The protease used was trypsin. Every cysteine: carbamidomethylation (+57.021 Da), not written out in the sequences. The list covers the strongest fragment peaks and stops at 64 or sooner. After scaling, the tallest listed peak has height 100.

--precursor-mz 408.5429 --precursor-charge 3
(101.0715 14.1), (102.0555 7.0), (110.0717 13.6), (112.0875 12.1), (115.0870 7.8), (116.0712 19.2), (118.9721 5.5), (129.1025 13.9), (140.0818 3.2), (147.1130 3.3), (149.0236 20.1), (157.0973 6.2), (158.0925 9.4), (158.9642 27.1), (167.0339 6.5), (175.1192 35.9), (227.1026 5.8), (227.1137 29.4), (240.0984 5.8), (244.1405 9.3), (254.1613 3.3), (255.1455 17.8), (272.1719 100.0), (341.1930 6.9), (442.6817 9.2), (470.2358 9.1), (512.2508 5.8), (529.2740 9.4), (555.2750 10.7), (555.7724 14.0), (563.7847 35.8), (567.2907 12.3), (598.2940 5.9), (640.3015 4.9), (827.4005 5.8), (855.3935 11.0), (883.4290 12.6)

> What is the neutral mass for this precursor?
Take the m/z, subtract 1.00728, multiply what remains by 3, and you get 1222.607 Da.

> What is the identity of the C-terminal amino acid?
Arginine [R].

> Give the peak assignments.
y1 +R 175.1192; y2 +P 272.1719; y4 +QE 529.2740; y7 +PEQ 883.4290; y9(2+) +SR 563.7847; b3 +PSR 341.1930; b5 +PE 567.2907; y1-17 158.0925; y2-18 254.1613; y2-17 255.1455; y4-17 512.2508; y5-17 640.3015; y9-17(2+) 555.2750; a2 157.0973; int. PE 227.1026; int. SR 244.1405; int. SRPE 470.2358; imm. Q 101.0715; imm. E 102.0555; imm. R-17 112.0875; y9-17(2+) isotope 555.7724

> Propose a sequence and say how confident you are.
  PSRPEQQEPR [confident, 99%]